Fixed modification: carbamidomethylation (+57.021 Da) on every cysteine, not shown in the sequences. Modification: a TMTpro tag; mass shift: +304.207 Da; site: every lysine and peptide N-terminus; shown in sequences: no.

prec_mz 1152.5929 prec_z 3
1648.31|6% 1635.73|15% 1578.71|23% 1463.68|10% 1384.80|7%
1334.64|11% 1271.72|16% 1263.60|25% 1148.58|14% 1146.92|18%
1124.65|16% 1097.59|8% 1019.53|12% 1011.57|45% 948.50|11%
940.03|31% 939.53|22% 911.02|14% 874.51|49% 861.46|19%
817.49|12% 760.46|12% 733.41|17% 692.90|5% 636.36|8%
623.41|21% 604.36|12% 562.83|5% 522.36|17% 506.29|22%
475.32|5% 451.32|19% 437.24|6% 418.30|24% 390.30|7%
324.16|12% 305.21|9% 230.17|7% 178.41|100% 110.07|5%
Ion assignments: 110.07 H immonium | 305.21 intact tag | 324.16 internal PPE | 390.30 a1 | 418.30 b1 | 437.24 internal PPEL | 451.32 y1 | 475.32 b2 | 506.29 y7²⁺ | 522.36 y2 | 562.83 y8²⁺ | 604.36 b3 | 623.41 y3 | 636.36 y9²⁺ | 692.90 y10²⁺ | 733.41 b4 | 760.46 y4 | 817.49 y5 | 861.46 b5 | 874.51 y6 | 911.02 y14²⁺ | 939.53 y15²⁺ | 940.03 y15²⁺ isotope | 948.50 b6 | 1011.57 y7 | 1019.53 b7 | 1124.65 y8 | 1146.92 precursor-NH3³⁺ | 1148.58 b8 | 1263.60 b9 | 1271.72 y9 | 1334.64 b10 | 1384.80 y10 | 1463.68 b11 | 1578.71 b12 | 1635.73 b13
ID: IGEEQSAEDAEDGPPELLFIHGGHTAK (prob. 0.99)
Molecular formula: C139[13C]14H237N35[15N]4O51 | Explained intensity: 83% | Backbone bonds with an ion: 23 of 26 | From protein: Histone-binding protein RBBP7 (RBBP7, Q16576) | Protein positions: 349-375 | Precursor neutral mass: 3454.757 Da | Residues the ladder does not order: P14-L17

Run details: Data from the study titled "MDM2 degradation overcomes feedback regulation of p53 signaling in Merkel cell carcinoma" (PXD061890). The sample originates from Homo sapiens. Enzyme: trypsin. Spectra were acquired by HCD fragmentation; the instrument was Orbitrap Fusion Lumos.